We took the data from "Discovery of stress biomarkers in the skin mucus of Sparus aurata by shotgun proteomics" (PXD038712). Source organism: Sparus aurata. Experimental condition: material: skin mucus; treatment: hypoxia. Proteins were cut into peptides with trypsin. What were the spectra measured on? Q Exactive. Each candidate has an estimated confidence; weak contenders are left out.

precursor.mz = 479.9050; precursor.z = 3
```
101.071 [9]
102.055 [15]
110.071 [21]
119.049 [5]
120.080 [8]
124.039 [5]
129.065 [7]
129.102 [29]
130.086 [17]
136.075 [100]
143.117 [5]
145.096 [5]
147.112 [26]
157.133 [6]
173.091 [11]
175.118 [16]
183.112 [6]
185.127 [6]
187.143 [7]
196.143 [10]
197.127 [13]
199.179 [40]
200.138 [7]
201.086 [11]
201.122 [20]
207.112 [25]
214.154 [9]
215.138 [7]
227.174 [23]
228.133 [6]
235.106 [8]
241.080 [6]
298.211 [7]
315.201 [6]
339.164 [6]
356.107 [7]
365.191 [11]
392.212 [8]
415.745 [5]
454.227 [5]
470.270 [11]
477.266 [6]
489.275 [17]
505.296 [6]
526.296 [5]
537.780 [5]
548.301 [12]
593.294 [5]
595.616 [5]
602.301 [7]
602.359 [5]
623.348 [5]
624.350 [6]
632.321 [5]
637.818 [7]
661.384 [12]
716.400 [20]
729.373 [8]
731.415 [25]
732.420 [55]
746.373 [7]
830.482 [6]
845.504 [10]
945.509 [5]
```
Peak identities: y1 +K 147.112 | y6 731.415 | y7 +V 830.482 | y7++ 415.745 | y8 +D 945.509 | y9++ +E 537.780 | y10++ +E 602.301 | y11++ +A 637.818 | b2 +YA 235.106 | y1-H2O 129.102 | y1-NH3 130.086 | y10-H2O++ 593.294 | a2 207.112 | imm. E 102.055 | imm. F 120.080 | imm. Y 136.075
Sequences that fit:
1. YAEEDVPRSPFK (secure, 99%)
Molecular formula: C65H96N16O21; Theoretical neutral mass: 1436.6936 Da; Precursor mass error: -0.3 ppm; Share of listed intensity explained: 37%; Backbone bonds with an ion: 7 of 11; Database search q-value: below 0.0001; Protein match: Filamin B (FLNB, A0A671XTP3); Location: 1504-1515; Organism: Sparus aurata; Residues the ladder does not order: P7-F11